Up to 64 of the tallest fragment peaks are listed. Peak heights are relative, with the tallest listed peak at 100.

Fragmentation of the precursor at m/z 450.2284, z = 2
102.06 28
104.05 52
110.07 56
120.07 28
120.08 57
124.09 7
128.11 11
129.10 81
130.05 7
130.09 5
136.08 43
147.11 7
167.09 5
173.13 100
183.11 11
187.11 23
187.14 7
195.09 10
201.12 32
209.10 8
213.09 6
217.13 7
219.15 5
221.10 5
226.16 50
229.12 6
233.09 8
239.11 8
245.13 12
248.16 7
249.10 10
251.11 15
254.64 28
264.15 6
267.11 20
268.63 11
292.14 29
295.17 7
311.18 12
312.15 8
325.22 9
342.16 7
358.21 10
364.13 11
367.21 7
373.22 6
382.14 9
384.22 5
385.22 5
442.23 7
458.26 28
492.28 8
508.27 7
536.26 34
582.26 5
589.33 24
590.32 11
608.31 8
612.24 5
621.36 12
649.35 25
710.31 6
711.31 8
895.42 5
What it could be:
  PGHPFIMT (confidence 0.95)
Mods: none
Molecular formula: C42H62N10O10S
Precursor error: +5.7 ppm
Explained intensity: 34%
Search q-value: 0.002
Protein: creatine kinase (C7ASM1)
Position in protein: 64-71
Measured neutral mass: 898.442 Da
Residues whose order the peaks leave open: P1-H3, P4-F5
Assigned peaks: y1-H2O 102.06 | immonium M 104.05 | immonium H 110.07 | y1 120.07 | immonium F 120.08 | y2-H2O 233.09 | y2 251.11 | a3 264.15 | b5++ 268.63 | b3 292.14 | int. PFI 358.21 | a5 508.27 | b5 536.26 | y5 608.31 | b6 649.35

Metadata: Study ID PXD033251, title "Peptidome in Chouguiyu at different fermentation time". The biological material was derived from Siniperca chuatsi. Conditions of this sample: material: fermented fish (Chouguiyu); treatment: spontaneous fermentation; time: 8 days fermentation; extract: peptide extract (0.01 M HCl, ethanol deproteinised). No enzymatic digestion preceded the measurement of these peptides. The instrument in this experiment was Q Exactive HF; ions were fragmented by HCD.